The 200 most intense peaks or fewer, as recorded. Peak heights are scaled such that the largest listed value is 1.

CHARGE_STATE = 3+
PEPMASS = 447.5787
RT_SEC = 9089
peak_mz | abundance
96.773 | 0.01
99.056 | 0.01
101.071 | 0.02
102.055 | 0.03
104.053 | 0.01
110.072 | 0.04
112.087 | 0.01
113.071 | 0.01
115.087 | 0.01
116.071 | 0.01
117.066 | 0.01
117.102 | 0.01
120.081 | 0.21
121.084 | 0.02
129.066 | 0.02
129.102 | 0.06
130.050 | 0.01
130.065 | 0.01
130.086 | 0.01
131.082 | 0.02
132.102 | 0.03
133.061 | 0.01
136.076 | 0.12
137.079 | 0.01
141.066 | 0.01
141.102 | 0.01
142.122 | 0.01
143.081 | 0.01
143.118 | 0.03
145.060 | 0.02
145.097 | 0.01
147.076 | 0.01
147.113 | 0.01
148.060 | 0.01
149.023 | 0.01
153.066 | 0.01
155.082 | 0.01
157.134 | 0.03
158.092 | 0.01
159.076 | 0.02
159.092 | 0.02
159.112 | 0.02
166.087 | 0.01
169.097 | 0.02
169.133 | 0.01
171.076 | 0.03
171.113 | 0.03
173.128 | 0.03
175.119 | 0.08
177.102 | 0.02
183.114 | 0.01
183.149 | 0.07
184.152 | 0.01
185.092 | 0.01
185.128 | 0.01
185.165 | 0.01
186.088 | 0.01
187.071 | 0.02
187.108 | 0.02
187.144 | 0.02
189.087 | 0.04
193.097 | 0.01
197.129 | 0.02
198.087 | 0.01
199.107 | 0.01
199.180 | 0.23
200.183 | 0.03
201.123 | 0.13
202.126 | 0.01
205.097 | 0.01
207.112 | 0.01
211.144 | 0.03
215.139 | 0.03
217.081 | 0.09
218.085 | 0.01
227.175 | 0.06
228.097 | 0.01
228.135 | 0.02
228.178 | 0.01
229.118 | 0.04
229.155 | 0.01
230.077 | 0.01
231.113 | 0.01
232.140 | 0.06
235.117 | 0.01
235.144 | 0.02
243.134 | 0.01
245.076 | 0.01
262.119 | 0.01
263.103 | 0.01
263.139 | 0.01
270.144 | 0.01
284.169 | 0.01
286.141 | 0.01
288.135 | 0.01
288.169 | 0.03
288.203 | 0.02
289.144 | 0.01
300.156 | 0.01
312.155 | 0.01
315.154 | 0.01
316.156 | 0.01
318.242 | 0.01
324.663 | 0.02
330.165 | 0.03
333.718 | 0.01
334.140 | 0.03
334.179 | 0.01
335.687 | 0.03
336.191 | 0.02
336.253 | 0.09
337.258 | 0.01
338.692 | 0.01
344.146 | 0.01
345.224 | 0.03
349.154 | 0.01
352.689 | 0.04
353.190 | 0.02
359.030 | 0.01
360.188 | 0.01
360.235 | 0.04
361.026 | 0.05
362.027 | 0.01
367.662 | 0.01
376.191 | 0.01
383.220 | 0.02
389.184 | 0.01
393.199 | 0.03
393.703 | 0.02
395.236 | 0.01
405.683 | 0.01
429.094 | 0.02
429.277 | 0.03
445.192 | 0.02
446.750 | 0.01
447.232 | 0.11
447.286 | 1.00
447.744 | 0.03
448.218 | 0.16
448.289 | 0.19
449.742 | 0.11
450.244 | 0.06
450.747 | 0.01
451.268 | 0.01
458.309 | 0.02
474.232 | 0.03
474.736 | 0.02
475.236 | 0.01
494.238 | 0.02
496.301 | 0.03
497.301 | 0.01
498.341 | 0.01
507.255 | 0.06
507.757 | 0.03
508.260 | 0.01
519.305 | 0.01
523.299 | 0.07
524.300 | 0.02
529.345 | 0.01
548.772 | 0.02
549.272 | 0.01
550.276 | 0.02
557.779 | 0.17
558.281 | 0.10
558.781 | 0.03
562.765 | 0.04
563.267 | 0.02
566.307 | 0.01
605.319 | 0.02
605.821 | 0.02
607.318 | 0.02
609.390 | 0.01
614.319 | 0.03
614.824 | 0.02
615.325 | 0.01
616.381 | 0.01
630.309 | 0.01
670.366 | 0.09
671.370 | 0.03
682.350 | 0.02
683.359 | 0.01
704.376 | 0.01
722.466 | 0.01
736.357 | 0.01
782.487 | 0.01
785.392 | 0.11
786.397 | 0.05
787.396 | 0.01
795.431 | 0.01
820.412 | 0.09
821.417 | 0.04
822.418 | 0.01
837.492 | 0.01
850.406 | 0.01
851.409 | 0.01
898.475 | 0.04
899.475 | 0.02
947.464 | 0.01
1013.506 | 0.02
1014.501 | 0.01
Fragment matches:
- y1, 175.119
- y2, 232.140
- y3, 360.235
- y4, 523.299
- y5, 670.366
- y5²⁺, 335.687
- y6, 785.392
- y6²⁺, 393.199
- y7, 898.475
- y7²⁺, 449.742
- y8, 1013.506
- y8²⁺, 507.255
- y9²⁺, 557.779
- y10²⁺, 614.319
- b2, 227.175
- y1-NH3, 158.092
- y9-H2O²⁺, 548.772
- y10-H2O²⁺, 605.319
- a2, 199.180
- internal-LT-CO, 187.144
- internal-TD-CO, 189.087
- internal-LT-H2O, 197.129
- internal-DL-CO, 201.123
- internal-LT, 215.139
- internal-TD, 217.081
- internal-DL, 229.118
- internal-DF, 263.103
- internal-LTD-H2O, 312.155
- internal-LTD, 330.165
- internal-DLD, 344.146
- internal-TDLD, 445.192
- R-NH3 immonium, 112.087
- F immonium, 120.081
- Y immonium, 136.076
- F immonium isotope, 121.084
- Y immonium isotope, 137.079
- a2 isotope, 200.183
- internal-DL-CO isotope, 202.126
- internal-TD isotope, 218.085
- b2 isotope, 228.178
- y5²⁺ isotope, 336.191
- y6²⁺ isotope, 393.703
- y7²⁺ isotope, 450.244
- y7²⁺ 2nd isotope, 450.747
- y8²⁺ isotope, 507.757
- y8²⁺ 2nd isotope, 508.260
- y4 isotope, 524.300
- y9-H2O²⁺ isotope, 549.272
- y9²⁺ isotope, 558.281
- y9²⁺ 2nd isotope, 558.781
- y10-H2O²⁺ isotope, 605.821
- y10²⁺ isotope, 614.824
- y10²⁺ 2nd isotope, 615.325
- y5 isotope, 671.370
- y6 isotope, 786.397
- y6 2nd isotope, 787.396
- y7 isotope, 899.475
- y8 isotope, 1014.501
Top candidate: LLTDLDFYKGR
Match confidence: 0.99
Molecular formula: C62H97N15O18 | Backbone bonds with an ion: 10 of 10 | Order not shown by the fragments: none

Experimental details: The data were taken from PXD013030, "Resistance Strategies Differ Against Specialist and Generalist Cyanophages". The digestion used trypsin. Note that the data were acquired on Q Exactive with HCD fragmentation.